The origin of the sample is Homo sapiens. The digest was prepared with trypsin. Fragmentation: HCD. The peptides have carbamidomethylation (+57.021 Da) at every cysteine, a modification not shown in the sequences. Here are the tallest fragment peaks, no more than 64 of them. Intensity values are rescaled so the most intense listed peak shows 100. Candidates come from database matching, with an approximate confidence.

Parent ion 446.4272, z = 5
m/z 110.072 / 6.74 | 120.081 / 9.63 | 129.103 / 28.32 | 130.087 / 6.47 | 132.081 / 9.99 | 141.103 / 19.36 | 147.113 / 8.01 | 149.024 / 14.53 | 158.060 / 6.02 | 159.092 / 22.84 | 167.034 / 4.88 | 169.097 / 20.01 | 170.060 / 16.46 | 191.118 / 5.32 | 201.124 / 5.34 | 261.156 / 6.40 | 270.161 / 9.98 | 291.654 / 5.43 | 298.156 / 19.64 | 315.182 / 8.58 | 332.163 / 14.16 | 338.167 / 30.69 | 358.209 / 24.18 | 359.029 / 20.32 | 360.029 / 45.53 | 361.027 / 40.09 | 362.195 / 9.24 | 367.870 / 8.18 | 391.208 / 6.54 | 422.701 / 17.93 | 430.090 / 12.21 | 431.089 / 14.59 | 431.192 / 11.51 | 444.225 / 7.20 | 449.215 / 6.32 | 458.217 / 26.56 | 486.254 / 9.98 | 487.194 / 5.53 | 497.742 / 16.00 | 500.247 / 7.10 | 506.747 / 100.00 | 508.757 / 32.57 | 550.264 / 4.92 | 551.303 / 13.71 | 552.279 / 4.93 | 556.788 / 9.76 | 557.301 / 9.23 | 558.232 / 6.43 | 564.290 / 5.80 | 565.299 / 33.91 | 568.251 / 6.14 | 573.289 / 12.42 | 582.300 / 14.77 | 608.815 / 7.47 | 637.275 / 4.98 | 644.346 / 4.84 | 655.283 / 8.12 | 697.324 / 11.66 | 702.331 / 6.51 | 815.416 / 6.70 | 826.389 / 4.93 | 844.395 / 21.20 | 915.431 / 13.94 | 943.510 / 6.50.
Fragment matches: [(147.113, "y1"), (261.156, "y2"), (358.209, "y3"), (582.300, "y5"), (291.654, "y5++"), (697.324, "y6"), (844.395, "y7"), (422.701, "y7++"), (915.431, "y8"), (458.217, "y8++"), (506.747, "y9++"), (338.167, "y9+++"), (550.264, "y10++"), (315.182, "b2"), (444.225, "b3"), (644.346, "b5"), (508.757, "b8++"), (565.299, "b9++"), (608.815, "b10++"), (129.103, "y1-H2O"), (130.087, "y1-NH3"), (564.290, "y5-H2O"), (826.389, "y7-H2O"), (449.215, "y8-H2O++"), (497.742, "y9-H2O++"), (298.156, "b2-NH3"), (500.247, "b8-NH3++"), (556.788, "b9-NH3++"), (141.103, "internal PA-CO"), (169.097, "internal PA"), (201.124, "internal LS"), (431.192, "internal PAFD"), (486.254, "internal KEDL"), (487.194, "internal FDHS"), (568.251, "internal PAFDH"), (655.283, "internal PAFDHS"), (110.072, "imm(H)"), (120.081, "imm(F)"), (159.092, "imm(W)")]
Proposed peptide: WKELSKEDLSPAFDHSPNK (99%)
PTMs: none
Chemical formula: C100H150N26O32
Calculated mass: 2227.0909 Da
Bond coverage: 13 of 18
Protein: Tyrosine-protein phosphatase non-receptor type 2 (PTPN2, P17706)
Taxon: Homo sapiens
Stretches of unproven order: W1-K2, L4-S5, K6-D8, H15-S16